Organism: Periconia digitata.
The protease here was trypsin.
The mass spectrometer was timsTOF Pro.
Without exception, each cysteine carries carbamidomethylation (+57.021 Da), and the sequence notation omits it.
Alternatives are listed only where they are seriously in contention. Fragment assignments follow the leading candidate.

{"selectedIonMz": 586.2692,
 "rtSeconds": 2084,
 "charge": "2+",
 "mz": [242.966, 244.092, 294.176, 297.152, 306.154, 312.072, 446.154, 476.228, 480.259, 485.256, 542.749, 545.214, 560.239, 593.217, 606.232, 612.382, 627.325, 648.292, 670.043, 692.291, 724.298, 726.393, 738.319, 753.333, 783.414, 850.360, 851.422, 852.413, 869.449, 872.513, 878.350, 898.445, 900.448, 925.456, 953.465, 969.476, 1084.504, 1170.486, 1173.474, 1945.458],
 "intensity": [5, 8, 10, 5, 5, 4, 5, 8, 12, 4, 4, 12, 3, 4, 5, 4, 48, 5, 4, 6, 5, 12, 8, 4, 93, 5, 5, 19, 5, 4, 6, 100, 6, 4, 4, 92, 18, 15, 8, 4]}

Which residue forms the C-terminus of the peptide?
Lysine [K].

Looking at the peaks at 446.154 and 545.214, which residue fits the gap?
It works out to 99.060, which fits valine (V) (residue mass 99.068).

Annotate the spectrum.
m/z 294.18: y2 +FK
m/z 480.26: y3 +W
m/z 627.33: y4 +F
m/z 726.39: y5 +V
m/z 783.41: y6 +G
m/z 898.45: y7 +D
m/z 969.48: y8 +A
m/z 1084.50: y9 +D
m/z 542.75: y9²⁺
m/z 446.15: b5
m/z 545.21: b6 +V
m/z 692.29: b7 +F
m/z 878.35: b8 +W
m/z 476.23: y8-H2O²⁺
m/z 244.09: ADG internal

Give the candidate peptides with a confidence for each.
SDADGVFWFK - almost certain

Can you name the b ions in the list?
b5, b6, b7 and b8.

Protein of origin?
Hydroxyquinol 1,2-dioxygenase (PDIGIT_LOCUS13501, A0A9W4XTQ8), residues 182 to 191.

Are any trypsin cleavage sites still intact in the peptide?
It has none.

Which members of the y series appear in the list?
y2, y3, y4, y5, y6, y7, y8 and y9.